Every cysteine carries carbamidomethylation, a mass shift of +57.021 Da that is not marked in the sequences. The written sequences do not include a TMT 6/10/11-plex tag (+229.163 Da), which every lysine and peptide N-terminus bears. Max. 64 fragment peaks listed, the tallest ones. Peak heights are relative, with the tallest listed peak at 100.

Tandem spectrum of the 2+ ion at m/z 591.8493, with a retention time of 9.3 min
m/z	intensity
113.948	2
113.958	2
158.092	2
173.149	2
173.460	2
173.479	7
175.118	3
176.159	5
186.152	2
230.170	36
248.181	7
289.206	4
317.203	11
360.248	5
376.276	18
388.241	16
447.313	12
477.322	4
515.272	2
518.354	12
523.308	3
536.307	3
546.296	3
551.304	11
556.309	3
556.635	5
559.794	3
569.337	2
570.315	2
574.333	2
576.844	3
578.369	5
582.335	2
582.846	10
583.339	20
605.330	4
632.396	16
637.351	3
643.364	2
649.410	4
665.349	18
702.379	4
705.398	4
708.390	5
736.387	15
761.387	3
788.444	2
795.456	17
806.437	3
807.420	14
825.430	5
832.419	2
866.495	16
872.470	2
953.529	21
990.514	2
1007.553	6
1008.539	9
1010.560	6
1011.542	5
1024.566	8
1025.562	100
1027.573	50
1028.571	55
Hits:
  SAYNAAK (confidence 99%)
Modified residues: only the fixed ones
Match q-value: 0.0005
Protein: 3-oxoacyl-[acyl-carrier-protein] reductase (CHLRE_12g495850v5, A8JDL8)
Order not shown by the fragments: none
Identified fragments:
113.948	2	unassigned
113.958	2	unassigned
158.092	2	unassigned
173.149	2	unassigned
173.460	2	unassigned
173.479	7	unassigned
175.118	3	unassigned
176.159	5	unassigned
186.152	2	unassigned
230.170	36	tag ion
248.181	7	unassigned
289.206	4	a1
317.203	11	b1
360.248	5	a2
376.276	18	y1
388.241	16	b2
447.313	12	y2
477.322	4	unassigned
515.272	2	unassigned
518.354	12	y3
523.308	3	a3
536.307	3	unassigned
546.296	3	unassigned
551.304	11	b3
556.309	3	unassigned
556.635	5	unassigned
559.794	3	unassigned
569.337	2	unassigned
570.315	2	unassigned
574.333	2	unassigned
576.844	3	unassigned
578.369	5	unassigned
582.335	2	unassigned
582.846	10	precursor-H2O^2
583.339	20	precursor-NH3^2
605.330	4	unassigned
632.396	16	y4
637.351	3	a4
643.364	2	unassigned
649.410	4	unassigned
665.349	18	b4
702.379	4	unassigned
705.398	4	unassigned
708.390	5	a5
736.387	15	b5
761.387	3	unassigned
788.444	2	unassigned
795.456	17	y5
806.437	3	unassigned
807.420	14	b6
825.430	5	unassigned
832.419	2	unassigned
866.495	16	y6
872.470	2	unassigned
953.529	21	unassigned
990.514	2	unassigned
1007.553	6	unassigned
1008.539	9	unassigned
1010.560	6	unassigned
1011.542	5	unassigned
1024.566	8	unassigned
1025.562	100	unassigned
1027.573	50	unassigned
1028.571	55	unassigned

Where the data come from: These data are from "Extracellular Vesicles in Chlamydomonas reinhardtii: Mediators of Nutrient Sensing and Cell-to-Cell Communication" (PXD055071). The sample originates from Chlamydomonas reinhardtii. Sample conditions: material: extracellular vesicles from culture medium. The protein sample was treated with trypsin for digestion. Acquisition: HCD on Orbitrap Fusion.